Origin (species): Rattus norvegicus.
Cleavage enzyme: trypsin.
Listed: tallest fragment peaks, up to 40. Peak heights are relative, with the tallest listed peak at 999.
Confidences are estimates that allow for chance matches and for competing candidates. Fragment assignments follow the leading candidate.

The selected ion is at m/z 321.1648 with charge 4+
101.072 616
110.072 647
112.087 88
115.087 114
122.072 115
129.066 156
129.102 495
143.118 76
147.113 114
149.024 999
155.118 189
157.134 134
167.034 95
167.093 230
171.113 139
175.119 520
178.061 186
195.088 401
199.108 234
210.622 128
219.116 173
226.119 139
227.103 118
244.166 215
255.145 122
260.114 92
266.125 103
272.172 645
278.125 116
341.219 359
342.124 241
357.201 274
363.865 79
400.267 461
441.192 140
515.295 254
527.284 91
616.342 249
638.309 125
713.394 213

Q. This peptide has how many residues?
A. A total of 12 residues.

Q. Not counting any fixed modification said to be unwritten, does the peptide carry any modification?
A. Reportable modification: yes; oxidation on M5.

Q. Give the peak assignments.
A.
ion	m/z
a2	101.072
immonium H	110.072
immonium R-NH3	112.087
b2	129.066
internal-GH-CO	167.093
internal-PT-CO	171.113
y1	175.119
internal-GH	195.088
internal-PT	199.108
y2-NH3	255.145
internal-AGH	266.125
y2	272.172
internal-GHM[Oxidation]	342.124
y6++	357.201
y3	400.267
internal-GHM[Oxidation]V	441.192
y4	515.295
y5	616.342
y6	713.394

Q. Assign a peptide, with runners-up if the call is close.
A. GAGHM[Oxidation]VPTDKPR
Reliability: secure, 99%

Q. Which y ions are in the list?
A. y1, y2, y3, y4, y5 and y6.

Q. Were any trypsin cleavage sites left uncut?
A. No.

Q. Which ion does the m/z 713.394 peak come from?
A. m/z 713.394 is labelled y6, which refers to the last 6 residues (PTDKPR), charge 1+.